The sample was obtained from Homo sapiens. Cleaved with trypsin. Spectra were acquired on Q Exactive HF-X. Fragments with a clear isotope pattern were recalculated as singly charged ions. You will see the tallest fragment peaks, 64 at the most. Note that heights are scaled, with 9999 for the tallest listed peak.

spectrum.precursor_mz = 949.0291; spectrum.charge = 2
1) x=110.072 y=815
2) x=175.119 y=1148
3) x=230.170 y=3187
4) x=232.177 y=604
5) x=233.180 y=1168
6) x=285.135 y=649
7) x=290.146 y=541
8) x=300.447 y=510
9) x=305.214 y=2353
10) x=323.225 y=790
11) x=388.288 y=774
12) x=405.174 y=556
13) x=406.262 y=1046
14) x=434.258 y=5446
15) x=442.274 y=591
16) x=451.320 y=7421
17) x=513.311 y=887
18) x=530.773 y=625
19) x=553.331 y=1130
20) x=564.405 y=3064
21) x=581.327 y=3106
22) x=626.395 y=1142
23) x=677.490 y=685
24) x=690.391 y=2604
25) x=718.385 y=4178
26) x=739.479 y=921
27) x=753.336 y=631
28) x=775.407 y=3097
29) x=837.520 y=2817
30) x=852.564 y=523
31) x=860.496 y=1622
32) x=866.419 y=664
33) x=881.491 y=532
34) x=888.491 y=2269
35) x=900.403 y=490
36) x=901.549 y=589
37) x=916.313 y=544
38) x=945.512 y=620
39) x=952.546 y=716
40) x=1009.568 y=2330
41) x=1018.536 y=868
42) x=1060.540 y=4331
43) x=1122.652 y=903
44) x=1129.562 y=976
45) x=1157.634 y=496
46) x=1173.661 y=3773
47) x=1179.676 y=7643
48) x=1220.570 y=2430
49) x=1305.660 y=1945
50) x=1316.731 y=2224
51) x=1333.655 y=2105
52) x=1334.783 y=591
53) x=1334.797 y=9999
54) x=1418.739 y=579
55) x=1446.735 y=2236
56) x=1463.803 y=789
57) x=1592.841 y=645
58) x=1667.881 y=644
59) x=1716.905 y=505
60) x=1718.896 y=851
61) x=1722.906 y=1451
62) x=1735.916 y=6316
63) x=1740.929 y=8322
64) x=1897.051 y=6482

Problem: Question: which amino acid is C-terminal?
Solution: Lysine, symbol K.

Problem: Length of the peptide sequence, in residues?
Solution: It has 11 residues.

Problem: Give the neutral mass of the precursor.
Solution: Evaluating 2 × (m/z − 1.00728) gives 1896.044 Da.

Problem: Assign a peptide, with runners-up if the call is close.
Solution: (tmtpro)-EFHGLGDC(cam)IIK(tmtpro)
Confidence: high

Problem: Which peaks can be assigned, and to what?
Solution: {"451.320": "y1", "564.405": "y2", "677.490": "y3", "837.520": "y4", "952.546": "y5", "1009.568": "y6", "1122.652": "y7", "1179.676": "y8", "1316.731": "y9", "1463.803": "y10", "434.258": "b1", "581.327": "b2", "718.385": "b3", "775.407": "b4", "888.491": "b5", "945.512": "b6", "1060.540": "b7", "530.773": "b7++", "1220.570": "b8", "1333.655": "b9", "1446.735": "b10", "406.262": "a1", "553.331": "a2", "690.391": "a3", "860.496": "a5", "1305.660": "a9", "1418.739": "a10", "1897.051": "precursor", "285.135": "int(FH)", "110.072": "immonium H", "305.214": "whole tag"}

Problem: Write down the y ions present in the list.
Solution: y1, y2, y3, y4, y5, y6, y7, y8, y9 and y10.

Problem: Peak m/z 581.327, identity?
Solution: The ion observed at m/z 581.327 is b2. It represents the first 2 residues (EF), charge 1+.